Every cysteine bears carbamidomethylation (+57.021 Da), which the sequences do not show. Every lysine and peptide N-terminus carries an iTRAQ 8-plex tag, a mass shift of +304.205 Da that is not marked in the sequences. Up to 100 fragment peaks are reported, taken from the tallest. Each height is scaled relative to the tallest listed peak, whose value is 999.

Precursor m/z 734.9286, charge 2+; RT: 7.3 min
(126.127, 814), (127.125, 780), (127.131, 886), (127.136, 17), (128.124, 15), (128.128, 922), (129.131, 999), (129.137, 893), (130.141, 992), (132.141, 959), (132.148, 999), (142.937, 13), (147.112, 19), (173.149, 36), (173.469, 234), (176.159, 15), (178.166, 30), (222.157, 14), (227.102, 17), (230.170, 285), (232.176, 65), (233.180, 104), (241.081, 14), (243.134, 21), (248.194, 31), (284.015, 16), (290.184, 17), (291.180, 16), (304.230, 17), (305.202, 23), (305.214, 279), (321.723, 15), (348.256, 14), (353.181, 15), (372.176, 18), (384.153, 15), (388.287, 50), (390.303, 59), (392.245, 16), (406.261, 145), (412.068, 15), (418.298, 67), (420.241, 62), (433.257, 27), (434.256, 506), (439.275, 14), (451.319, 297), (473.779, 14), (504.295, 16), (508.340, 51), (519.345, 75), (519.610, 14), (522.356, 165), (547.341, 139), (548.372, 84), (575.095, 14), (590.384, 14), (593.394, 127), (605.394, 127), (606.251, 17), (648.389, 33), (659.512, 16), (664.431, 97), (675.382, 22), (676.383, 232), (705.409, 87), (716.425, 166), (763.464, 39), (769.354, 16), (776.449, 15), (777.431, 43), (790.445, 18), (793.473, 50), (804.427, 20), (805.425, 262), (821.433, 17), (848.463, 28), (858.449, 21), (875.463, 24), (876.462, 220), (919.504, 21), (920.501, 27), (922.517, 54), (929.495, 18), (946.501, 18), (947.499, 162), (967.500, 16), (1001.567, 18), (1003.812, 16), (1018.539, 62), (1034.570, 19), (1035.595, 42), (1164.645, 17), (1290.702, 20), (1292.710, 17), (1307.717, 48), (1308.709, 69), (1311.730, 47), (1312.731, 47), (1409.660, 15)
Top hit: EIEEAAAK (high)
Modifications: only the fixed ones; Elemental formula: C50[13C]14H109N15[15N]2O21; Calculated monoisotopic mass: 1467.8394 Da; Mass error: +2.2 ppm; Explained intensity: 22%; Backbone bonds with an ion: 7 of 7; Protein: Eukaryotic translation initiation factor 3 subunit A (RPG1, P38249); Protein's organism: Saccharomyces cerevisiae
Labelled peaks:
* 434.256 = b1
* 451.319 = y1
* 305.214 = tag ion
* 805.425 = b4
* 676.383 = b3
* 876.462 = b5
* 522.356 = y2
* 947.499 = b6
* 406.261 = a1
* 547.341 = b2
* 593.394 = y3
* 664.431 = y4
* 519.345 = a2
* 1018.539 = b7
* 922.517 = y6
* 793.473 = y5
* 777.431 = a4
* 1035.595 = y7
* 648.389 = a3
* 848.463 = a5
* 858.449 = b5-H2O
* 919.504 = a6
* 929.495 = b6-H2O
* 776.449 = y5-NH3

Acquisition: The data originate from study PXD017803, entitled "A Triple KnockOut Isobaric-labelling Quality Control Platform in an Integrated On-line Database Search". The biological source of the sample is Saccharomyces cerevisiae. Digestion of the proteins employed trypsin. Peptides were fragmented with HCD.